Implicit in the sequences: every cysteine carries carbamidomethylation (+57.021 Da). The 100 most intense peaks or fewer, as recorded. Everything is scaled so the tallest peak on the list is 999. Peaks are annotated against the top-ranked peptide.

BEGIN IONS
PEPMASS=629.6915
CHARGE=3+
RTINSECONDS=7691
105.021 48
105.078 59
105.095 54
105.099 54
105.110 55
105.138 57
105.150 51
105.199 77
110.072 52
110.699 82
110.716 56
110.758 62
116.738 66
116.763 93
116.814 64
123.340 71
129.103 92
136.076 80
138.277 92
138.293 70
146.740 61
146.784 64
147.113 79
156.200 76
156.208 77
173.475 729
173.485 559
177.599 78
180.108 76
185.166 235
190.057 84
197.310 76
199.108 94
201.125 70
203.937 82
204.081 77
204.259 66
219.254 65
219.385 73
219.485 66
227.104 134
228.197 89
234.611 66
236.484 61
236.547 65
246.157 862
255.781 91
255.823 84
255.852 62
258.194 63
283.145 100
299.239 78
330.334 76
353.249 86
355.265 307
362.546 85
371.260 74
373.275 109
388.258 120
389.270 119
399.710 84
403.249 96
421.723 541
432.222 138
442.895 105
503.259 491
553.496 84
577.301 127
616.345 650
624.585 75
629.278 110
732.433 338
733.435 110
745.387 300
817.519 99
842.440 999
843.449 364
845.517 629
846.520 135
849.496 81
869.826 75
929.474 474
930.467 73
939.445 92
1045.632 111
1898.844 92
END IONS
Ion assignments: [(199.108, "internal PE-CO"), (201.125, "internal LS"), (227.104, "internal PE"), (246.157, "y2"), (421.723, "y8 2+"), (432.222, "y4"), (503.259, "y5"), (616.345, "y6"), (732.433, "b6"), (733.435, "b6 isotope"), (745.387, "y7"), (817.519, "a7"), (842.440, "y8"), (843.449, "y8 isotope"), (845.517, "b7"), (846.520, "b7 isotope"), (929.474, "y9"), (1045.632, "b9")]
Ranked matches:
1. KFETLLLLSPELAADAR (0.99)
Modifications: none; Theoretical neutral mass: 1886.0513 Da; Precursor error: +0.7 ppm; Cleavages seen: 9 of 16; Source protein: Small ribosomal subunit protein bS6 (rpsF, Q72DH3); Position in protein: 3-19; Protein's organism: Nitratidesulfovibrio vulgaris; Neutral mass: 1886.053 Da; Order not fixed by the main ion series: K1-L6, A14-D15, A16-R17

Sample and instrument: The specimen is from Nitratidesulfovibrio vulgaris str. Hildenborough. The digest was prepared with trypsin. Fragmentation: HCD; instrument: Orbitrap Fusion.